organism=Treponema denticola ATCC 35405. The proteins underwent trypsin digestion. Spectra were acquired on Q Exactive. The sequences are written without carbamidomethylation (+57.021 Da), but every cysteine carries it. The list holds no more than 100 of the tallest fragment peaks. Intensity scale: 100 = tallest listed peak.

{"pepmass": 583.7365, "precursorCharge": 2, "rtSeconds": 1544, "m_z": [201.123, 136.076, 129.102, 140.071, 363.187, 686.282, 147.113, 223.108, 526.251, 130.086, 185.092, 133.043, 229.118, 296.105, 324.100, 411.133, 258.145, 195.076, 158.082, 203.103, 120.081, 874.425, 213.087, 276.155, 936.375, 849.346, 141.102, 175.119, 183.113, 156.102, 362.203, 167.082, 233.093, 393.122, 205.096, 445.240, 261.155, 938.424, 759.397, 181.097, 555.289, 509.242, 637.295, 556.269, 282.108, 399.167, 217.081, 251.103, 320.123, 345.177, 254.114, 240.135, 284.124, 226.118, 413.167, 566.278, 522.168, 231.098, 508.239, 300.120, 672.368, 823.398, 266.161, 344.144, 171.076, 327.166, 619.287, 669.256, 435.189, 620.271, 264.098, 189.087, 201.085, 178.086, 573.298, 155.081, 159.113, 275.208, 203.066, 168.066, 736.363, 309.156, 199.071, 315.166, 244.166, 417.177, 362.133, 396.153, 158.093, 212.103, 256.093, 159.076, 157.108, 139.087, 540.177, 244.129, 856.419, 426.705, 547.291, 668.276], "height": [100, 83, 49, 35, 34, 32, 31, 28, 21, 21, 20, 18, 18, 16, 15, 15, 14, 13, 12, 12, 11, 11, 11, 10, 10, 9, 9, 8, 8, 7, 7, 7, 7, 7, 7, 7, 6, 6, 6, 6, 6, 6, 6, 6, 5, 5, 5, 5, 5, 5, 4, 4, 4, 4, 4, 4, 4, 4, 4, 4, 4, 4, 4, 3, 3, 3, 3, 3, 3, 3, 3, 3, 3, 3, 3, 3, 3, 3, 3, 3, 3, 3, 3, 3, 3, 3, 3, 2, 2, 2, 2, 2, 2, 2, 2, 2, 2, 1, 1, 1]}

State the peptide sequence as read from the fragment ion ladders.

With a charge of 2+, the precursor at m/z 583.7365 amounts to 1165.458 Da as a neutral molecule.

y ladder, starting at 19.018 for water plus a proton, read from the C-terminus:
y1 147.113: +128.095 = K
y2 276.155: +129.042 = E
y3 363.187: +87.032 = S
y4 526.251: +163.064 = Y
y5 686.282: +160.031 = C(+57.02)
y6 849.346: +163.064 = Y
y7 936.375: +87.029 = S
From: last y ion; to: whole peptide (MH+); difference: 230.09 = a gap that may be E + T, or M + V (this step gives no order)

Putting the steps together: (230.09 Da)SYCYSEK. This is not a full sequence.

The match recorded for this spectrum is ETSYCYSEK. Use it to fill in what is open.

The gap of 230.09 is ET, calculated 230.090.
The whole peptide comes to 1165.460 Da, against 1165.458 measured.

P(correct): 99%
Fragment matches: y1 147.113; y2 276.155; y3 363.187; y4 526.251; y5 686.282; y6 849.346; y7 936.375; b2 231.098; y1-H2O 129.102; y1-NH3 130.086; y2-H2O 258.145; y3-H2O 345.177; y4-H2O 508.239; y5-H2O 668.276; y5-NH3 669.256; b2-H2O 213.087; b3-H2O 300.120; a2 203.103; int. SYC-H2O 393.122; int. SYC 411.133; int. CYSE 540.177; imm C(cam) 133.043; imm Y 136.076